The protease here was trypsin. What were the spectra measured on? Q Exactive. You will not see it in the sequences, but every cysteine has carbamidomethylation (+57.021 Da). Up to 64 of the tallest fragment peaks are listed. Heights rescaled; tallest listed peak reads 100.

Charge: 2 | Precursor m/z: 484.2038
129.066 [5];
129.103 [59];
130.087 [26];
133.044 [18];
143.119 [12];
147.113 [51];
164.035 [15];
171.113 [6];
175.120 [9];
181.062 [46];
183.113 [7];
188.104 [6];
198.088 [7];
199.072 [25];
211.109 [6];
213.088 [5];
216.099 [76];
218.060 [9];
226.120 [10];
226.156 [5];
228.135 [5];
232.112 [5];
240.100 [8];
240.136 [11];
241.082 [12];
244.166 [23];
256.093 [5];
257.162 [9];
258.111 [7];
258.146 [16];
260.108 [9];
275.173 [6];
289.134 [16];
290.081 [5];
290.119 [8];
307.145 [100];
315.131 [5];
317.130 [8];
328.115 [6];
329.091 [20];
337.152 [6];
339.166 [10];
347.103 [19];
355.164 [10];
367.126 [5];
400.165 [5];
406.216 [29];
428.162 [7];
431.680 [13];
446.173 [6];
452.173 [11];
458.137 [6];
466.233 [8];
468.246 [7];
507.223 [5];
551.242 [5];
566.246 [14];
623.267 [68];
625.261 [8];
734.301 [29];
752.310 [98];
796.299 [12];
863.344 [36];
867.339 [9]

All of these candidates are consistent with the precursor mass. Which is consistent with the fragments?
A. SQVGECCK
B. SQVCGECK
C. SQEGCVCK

Final answer: C, SQEGCVCK.

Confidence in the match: very high, 99%
Peak labels:
y1-H2O	129.103
y1-NH3	130.087
immonium C(cam)	133.044
y1	147.113
a2	188.104
b2-H2O	198.088
b2-NH3	199.072
b2	216.099
internal GC	218.060
internal CV-CO	232.112
internal QE-H2O	240.100
internal QE	258.111
internal CV	260.108
y2-H2O	289.134
y2-NH3	290.119
y2	307.145
internal QEG	315.131
internal GCV	317.130
b3-NH3	328.115
internal EGC-H2O	329.091
internal EGC	347.103
y3	406.216
y7-H2O(2+)	431.680
internal EGCV	446.173
y4	566.246
y5	623.267
y6-H2O	734.301
y6	752.310
y7-NH3	863.344